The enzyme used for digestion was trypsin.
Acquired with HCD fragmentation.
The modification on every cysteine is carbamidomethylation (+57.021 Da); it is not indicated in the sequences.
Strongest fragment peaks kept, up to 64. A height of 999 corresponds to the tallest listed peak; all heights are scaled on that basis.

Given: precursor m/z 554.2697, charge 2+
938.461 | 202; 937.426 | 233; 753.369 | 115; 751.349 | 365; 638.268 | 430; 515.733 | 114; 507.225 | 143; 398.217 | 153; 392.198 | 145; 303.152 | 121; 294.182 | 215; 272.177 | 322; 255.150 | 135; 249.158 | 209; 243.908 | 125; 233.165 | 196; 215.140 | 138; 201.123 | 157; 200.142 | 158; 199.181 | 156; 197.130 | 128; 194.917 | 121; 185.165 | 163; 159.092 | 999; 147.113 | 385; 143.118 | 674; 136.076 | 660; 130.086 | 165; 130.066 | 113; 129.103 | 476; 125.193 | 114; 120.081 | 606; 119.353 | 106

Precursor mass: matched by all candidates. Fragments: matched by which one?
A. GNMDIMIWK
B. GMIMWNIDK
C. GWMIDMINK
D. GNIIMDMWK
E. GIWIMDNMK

Selected: E, GIWIMDNMK. Totals of matched b and y ions: 1 for A, 1 for B, 1 for C, 1 for D and 6 for E.

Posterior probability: 99%
Explained peaks: {"imm. W": 159.092, "a2+": 143.118, "y1-H2O+": 129.103, "y5+": 638.268, "y1+": 147.113, "y6+": 751.349, "y7+": 937.426, "y1-NH3+": 130.086, "y3+": 392.198, "y4+": 507.225}